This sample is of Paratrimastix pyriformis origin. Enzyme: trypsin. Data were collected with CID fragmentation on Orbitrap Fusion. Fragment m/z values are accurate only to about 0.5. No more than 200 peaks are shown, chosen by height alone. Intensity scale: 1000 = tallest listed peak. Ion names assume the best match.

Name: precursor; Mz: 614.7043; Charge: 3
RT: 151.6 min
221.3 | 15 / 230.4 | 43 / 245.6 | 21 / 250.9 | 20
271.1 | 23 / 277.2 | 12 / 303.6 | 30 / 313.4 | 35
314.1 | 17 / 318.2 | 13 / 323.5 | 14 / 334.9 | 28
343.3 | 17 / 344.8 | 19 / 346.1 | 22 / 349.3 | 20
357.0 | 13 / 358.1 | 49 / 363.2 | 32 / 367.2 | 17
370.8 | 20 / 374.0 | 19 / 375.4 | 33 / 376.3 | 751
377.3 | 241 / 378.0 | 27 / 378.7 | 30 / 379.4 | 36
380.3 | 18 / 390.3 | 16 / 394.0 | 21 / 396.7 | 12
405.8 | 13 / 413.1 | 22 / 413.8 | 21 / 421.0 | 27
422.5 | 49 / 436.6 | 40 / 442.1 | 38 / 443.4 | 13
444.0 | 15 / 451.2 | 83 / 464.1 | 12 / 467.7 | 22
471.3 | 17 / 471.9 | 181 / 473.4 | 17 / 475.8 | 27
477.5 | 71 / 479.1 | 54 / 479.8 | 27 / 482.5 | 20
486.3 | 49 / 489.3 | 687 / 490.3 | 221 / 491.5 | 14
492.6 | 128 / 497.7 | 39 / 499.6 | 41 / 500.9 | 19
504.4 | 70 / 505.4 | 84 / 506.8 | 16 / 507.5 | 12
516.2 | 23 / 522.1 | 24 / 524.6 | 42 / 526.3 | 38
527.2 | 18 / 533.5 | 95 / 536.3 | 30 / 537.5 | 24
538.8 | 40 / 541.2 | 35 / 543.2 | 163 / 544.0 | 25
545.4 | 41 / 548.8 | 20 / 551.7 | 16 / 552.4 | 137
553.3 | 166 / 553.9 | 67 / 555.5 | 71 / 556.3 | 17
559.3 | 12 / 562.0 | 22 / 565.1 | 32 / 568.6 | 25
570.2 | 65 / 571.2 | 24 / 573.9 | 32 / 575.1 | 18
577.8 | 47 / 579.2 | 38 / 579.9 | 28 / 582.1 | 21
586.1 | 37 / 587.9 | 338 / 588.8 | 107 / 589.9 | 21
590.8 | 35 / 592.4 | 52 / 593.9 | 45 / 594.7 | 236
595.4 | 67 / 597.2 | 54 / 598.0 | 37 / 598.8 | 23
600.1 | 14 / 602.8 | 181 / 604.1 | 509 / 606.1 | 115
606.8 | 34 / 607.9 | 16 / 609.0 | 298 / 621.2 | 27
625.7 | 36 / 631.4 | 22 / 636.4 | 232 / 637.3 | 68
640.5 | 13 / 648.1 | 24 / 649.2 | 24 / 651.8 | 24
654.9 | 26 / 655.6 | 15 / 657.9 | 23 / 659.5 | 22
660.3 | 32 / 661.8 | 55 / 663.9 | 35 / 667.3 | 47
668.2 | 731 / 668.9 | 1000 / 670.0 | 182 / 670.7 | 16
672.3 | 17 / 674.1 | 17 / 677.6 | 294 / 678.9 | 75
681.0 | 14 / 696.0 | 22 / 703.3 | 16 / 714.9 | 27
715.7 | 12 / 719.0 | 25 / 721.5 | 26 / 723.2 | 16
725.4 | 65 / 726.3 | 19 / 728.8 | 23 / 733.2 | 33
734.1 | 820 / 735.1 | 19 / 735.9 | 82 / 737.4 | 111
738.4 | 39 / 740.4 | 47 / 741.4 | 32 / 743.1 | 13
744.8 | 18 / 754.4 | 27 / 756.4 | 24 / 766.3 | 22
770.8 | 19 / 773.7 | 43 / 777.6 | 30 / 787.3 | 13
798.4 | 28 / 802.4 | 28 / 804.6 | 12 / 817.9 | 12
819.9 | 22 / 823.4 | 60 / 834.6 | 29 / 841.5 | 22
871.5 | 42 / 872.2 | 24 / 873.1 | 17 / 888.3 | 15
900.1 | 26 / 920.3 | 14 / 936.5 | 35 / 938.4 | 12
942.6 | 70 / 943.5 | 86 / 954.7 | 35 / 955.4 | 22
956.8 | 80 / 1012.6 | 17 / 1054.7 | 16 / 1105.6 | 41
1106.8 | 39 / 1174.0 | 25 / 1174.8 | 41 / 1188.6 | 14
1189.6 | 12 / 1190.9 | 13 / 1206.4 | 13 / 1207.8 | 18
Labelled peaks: {"376.3": "y1", "377.3": "y1 13C", "451.2": "y5^2+", "471.9": "b8^2+", "489.3": "y2", "490.3": "y2 13C", "543.2": "y7-NH3^2+ or y7-H2O^2+", "553.3": "b9^2+", "594.7": "b10-H2O^2+", "604.1": "b10^2+", "636.4": "y3", "668.2": "b11-H2O^2+", "677.6": "b11^2+", "734.1": "b12^2+", "737.4": "y4", "738.4": "y4 13C", "740.4": "b6", "871.5": "b7", "942.6": "b8", "1105.6": "b9"}
Peptide call: [TMT6plex]-LLIGGGMAYTFLK[TMT6plex]
Probability correct: 0.99
Modifications: a TMT 6/10/11-plex tag on the N-terminus and a TMT 6/10/11-plex tag on K13
Molecular formula: C82[13C]8H146N16[15N]2O20S
Precursor mass error: +1.1 ppm
Matched intensity: 43%
Cleavages seen: 7 of 12
Protein: Phosphoglycerate kinase (PGK, A0SNX2)
Precursor neutral mass: 1841.091 Da
Order not shown by the fragments: L1-G6